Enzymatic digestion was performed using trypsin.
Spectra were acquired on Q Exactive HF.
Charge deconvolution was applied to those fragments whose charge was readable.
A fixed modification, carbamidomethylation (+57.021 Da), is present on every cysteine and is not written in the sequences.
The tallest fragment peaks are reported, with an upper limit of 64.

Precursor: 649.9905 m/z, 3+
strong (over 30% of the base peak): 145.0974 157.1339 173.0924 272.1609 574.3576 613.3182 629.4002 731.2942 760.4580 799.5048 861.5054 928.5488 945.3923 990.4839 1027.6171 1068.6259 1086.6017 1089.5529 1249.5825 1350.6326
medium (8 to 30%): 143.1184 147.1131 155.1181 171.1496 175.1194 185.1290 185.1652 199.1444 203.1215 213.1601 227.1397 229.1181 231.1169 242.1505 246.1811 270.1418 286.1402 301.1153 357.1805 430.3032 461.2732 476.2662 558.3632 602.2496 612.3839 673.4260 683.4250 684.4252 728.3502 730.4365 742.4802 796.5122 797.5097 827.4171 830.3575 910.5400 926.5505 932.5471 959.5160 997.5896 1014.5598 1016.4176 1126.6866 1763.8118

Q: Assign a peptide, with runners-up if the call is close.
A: SDRQDEVDAATSVINSLK (prob. 99%)

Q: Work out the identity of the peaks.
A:
147.1131,y(1)
461.2732,y(4)
574.3576,y(5)
602.2496,b(5)
673.4260,y(6)
731.2942,b(6)
760.4580,y(7)
830.3575,b(7)
861.5054,y(8)
932.5471,y(9)
945.3923,b(8)

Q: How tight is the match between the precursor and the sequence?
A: The calculated m/z is 649.9921, so the error is -2.5 ppm.